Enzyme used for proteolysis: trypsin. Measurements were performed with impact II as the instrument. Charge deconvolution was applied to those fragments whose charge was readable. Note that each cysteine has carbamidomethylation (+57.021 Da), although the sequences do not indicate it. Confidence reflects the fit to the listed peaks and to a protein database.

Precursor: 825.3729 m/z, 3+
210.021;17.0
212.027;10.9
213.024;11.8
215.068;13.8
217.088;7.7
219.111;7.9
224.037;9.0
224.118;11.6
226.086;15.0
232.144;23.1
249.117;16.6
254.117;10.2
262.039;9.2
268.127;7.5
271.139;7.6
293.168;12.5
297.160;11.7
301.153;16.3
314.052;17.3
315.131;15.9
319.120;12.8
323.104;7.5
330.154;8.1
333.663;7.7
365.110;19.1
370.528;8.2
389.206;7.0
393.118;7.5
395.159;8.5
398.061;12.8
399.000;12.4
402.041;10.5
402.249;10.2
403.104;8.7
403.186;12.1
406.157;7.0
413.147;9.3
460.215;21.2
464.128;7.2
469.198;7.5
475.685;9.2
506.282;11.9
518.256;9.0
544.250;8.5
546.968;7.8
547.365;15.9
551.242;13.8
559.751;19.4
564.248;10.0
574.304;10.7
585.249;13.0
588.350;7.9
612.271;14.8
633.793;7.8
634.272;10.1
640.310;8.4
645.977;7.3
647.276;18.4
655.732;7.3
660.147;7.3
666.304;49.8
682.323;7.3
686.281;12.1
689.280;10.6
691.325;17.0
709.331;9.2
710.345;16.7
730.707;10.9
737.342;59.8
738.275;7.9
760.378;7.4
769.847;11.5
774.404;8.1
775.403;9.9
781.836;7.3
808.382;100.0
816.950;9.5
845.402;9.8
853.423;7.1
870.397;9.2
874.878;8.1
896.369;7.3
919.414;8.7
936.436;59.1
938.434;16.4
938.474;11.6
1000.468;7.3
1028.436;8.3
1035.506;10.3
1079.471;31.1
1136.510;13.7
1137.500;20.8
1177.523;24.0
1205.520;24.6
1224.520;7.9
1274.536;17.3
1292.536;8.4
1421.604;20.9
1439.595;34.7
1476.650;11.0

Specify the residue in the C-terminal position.
R (arginine).

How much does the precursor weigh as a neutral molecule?
2473.097 Da, where the mass equals 3 times (m/z − 1.00728).

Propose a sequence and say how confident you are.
{"EFERFPGDTGSSEVQAACMTVR": "very strong"}

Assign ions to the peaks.
271.139 int QAA, 333.663 y5 2+, 406.157 b3, 460.215 y8-NH3 2+, 506.282 y4, 518.256 y9 2+, 544.250 b4-H2O, 559.751 b10-H2O 2+, 612.271 b11 2+, 647.276 b12-NH3 2+, 666.304 y5, 691.325 b5-H2O, 709.331 b5, 737.342 y6, 769.847 b14 2+, 808.382 y7, 845.402 b7-H2O, 874.878 y17-NH3 2+, 919.414 y8-NH3, 936.436 y8, 1035.506 y9, 1079.471 b9, 1136.510 b10, 1205.520 b11-H2O, 1292.536 b12-H2O, 1421.604 b13-H2O, 1439.595 b13

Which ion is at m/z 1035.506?
m/z 1035.506, ion y9, the last 9 residues (VQAACMTVR), charge 1+.

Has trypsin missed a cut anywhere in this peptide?
No cut occurred after R4, so the count is 1.